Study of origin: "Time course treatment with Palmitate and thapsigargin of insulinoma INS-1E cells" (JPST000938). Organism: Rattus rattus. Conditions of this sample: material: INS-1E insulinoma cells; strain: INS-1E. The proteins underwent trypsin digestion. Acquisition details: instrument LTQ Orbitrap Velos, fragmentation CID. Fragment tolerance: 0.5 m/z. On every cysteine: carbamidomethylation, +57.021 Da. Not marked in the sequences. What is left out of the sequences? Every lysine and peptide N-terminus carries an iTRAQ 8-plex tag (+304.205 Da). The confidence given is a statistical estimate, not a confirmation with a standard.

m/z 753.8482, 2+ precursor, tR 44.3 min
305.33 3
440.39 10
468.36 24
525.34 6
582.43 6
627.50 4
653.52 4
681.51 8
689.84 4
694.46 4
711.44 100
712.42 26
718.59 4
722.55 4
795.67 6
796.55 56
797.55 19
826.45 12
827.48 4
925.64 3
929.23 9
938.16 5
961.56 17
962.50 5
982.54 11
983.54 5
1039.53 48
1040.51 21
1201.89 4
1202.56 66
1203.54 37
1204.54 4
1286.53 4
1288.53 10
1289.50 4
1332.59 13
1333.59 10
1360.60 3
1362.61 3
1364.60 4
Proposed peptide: YGGVDGGCFDR
Match probability: 99%
Alternatives: none
Modified residues: only the fixed ones; Monoisotopic mass: 1505.6876 Da; Bond coverage: 6 of 10; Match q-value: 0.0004
Peak annotations: 440.39 a1; 468.36 b1; 525.34 b2; 582.43 b3; 653.52 a4; 681.51 b4; 694.46 y6-NH3; 711.44 y6; 712.42 y6 isotope; 796.55 b5; 797.55 b5 isotope; 826.45 y7; 827.48 y7 isotope; 982.54 y9; 983.54 y9 isotope; 1039.53 y10; 1040.51 y10 isotope; 1332.59 b10; 1333.59 b10 isotope